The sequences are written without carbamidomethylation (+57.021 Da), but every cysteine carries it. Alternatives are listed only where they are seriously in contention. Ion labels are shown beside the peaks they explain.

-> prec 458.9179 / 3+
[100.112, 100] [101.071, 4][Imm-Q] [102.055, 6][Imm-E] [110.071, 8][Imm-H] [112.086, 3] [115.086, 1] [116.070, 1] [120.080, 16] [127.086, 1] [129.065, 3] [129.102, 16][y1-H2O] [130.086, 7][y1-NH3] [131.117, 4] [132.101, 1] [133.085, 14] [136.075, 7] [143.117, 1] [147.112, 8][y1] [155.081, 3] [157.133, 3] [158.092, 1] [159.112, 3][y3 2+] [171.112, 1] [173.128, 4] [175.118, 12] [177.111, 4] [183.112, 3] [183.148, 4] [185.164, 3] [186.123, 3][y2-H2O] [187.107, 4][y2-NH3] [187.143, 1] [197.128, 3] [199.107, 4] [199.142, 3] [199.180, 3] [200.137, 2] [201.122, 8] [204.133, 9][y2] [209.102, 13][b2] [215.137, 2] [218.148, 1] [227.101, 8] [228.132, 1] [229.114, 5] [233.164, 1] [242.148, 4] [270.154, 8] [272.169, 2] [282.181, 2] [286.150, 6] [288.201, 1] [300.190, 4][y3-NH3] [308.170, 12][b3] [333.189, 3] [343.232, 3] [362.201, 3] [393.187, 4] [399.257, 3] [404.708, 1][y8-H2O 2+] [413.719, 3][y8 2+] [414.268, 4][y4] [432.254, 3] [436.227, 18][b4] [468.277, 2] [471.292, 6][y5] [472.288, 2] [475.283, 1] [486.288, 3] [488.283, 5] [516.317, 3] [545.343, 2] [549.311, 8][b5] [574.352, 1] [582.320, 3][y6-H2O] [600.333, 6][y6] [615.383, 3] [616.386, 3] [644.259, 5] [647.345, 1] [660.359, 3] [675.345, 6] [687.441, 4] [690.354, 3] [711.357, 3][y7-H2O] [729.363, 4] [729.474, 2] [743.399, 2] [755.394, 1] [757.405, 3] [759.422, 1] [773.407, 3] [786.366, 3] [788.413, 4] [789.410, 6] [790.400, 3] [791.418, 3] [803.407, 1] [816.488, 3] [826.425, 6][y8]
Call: AHVQIPEEGPIGK (confidence 0.99)
Mods: none
Chemical formula: C61H99N17O19
Bond coverage: 10 of 12
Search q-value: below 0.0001
Precursor neutral mass: 1373.732 Da
Residues whose order the peaks leave open: A1-H2, P6-E7

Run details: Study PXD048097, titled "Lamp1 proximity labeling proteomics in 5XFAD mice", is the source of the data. The sample was taken from Mus musculus. The sample: treatment: proximity labeling with Lamp1 bait. Digestion of the proteins employed trypsin. The fragmentation method was HCD, and the measurements were made on Q Exactive.